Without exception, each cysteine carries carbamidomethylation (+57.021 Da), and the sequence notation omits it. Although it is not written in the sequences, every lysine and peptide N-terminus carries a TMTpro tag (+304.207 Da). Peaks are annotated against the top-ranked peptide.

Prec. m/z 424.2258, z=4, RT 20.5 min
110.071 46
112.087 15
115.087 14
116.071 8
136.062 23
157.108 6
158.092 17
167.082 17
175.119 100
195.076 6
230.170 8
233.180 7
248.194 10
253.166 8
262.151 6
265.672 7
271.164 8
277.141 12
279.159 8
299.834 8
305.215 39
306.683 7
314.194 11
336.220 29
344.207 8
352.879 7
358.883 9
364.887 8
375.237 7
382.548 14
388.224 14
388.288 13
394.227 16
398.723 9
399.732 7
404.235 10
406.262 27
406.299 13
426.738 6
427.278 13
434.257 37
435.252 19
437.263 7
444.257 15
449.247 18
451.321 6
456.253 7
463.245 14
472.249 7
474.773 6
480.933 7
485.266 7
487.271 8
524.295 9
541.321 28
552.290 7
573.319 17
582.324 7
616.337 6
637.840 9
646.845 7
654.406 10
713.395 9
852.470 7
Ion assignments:
* 175.12 = y1 +R
* 336.22 = y5 2+
* 434.26 = b1 +E
* 157.11 = y1-H2O
* 158.09 = y1-NH3
* 314.19 = y2-NH3
* 427.28 = y3-NH3
* 541.32 = y4-NH3
* 271.16 = y4-NH3 2+
* 654.41 = y5-NH3
* 435.25 = y7-H3PO4 2+
* 398.72 = b4-H3PO4 2+
* 463.25 = b5-H3PO4 2+
* 406.26 = a1
* 399.73 = precursor-H3PO4 4+
* 110.07 = H immonium
* 112.09 = R-NH3 immonium
* 305.22 = intact tag
Peptide: EHRS(ph)ELNLRR
Match probability: 99%
PTMs: phosphorylation on S4 | Elemental formula: C61[13C]7H118N23[15N]2O23P | Calculated mass: 1692.8746 Da | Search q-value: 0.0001 | From protein: Glucose-6-phosphate isomerase (GPI, P06744) | Observed mass: 1692.874 Da | Stretches of unproven order: H2-E5, L6-R9

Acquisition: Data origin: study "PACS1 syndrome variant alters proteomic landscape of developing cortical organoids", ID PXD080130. The biological material was derived from Homo sapiens. Sample details: material: cortical organoids. The protease used was trypsin. Fragmentation: HCD; instrument: Orbitrap Fusion Lumos.